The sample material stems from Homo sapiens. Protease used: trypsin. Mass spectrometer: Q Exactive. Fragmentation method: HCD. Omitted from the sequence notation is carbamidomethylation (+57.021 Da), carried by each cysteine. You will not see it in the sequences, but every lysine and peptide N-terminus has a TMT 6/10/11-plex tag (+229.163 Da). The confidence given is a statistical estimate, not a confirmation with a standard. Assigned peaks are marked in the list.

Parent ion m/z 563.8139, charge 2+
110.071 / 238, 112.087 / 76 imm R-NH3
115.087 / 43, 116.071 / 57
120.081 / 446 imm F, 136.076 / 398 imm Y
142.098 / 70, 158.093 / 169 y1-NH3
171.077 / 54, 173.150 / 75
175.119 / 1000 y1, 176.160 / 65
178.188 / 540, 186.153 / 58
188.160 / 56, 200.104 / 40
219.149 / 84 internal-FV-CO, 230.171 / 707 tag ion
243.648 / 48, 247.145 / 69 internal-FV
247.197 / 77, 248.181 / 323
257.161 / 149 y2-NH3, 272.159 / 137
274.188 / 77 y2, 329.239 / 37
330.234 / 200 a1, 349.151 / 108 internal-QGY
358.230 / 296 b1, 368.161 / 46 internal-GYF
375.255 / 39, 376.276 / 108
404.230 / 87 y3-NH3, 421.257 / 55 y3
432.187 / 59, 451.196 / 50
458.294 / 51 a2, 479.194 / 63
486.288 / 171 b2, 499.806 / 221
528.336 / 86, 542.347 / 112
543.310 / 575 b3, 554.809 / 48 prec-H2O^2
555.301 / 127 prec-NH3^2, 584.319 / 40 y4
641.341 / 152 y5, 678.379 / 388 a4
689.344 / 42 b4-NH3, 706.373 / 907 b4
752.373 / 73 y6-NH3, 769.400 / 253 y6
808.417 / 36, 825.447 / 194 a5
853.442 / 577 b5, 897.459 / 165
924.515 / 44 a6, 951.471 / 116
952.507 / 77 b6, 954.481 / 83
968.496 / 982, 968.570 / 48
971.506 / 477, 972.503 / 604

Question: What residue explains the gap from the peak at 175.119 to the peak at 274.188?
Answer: The match is valine (V): gap 99.069, residue mass 99.068.

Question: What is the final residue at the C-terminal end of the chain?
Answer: R, arginine.

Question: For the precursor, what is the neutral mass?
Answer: It comes to 1125.613 Da, via (m/z − 1.00728) × 2.

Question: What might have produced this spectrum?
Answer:
1. QQGYFVR (0.99)

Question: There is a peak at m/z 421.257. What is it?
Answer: m/z 421.257 is y3: the last 3 residues (FVR), charge 1+.

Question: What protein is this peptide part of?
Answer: Perilipin-5 (PLIN5, Q00G26), residues 194 to 200.

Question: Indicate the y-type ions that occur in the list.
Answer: y1, y2, y3, y4, y5 and y6.